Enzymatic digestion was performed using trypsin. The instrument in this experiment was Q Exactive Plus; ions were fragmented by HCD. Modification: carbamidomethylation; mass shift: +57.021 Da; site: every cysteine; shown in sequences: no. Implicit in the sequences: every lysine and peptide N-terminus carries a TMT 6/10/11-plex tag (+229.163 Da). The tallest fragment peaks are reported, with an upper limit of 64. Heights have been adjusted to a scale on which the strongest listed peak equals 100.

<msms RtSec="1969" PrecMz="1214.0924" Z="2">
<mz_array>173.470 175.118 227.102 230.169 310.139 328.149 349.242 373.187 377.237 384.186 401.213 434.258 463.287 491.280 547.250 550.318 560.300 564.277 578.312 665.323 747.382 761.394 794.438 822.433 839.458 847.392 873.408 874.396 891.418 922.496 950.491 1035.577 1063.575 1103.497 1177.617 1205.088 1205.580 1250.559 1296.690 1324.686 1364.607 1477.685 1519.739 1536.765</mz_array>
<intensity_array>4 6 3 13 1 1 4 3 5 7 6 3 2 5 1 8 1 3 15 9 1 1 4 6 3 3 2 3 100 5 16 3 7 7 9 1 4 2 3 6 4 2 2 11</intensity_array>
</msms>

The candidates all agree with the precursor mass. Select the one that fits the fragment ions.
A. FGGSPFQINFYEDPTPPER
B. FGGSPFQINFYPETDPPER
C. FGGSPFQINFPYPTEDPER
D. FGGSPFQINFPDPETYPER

Option D. Matching b and y ions: 15 for A, 15 for B, 15 for C and 19 for D.

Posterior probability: 0.99
Interpreted peaks:
175.118	y1
227.102	PE internal
230.169	tag ion
310.139	PDP internal
328.149	PET internal
349.242	a1
373.187	PFQ internal
377.237	b1
384.186	y3-NH3
401.213	y3
434.258	b2
463.287	a3
491.280	b3
547.250	y4-NH3
550.318	a4
560.300	b4-H2O
564.277	y4
578.312	b4
665.323	y5
747.382	PFQINF internal
794.438	a6
822.433	b6
873.408	y7-H2O
874.396	y7-NH3
891.418	y7
922.496	a7
950.491	b7
1035.577	a8
1063.575	b8
1103.497	y9
1177.617	b9
1205.088	prec-H2O++
1205.580	prec-NH3++
1250.559	y10
1296.690	a10
1324.686	b10
1364.607	y11
1477.685	y12
1519.739	b12-NH3
1536.765	b12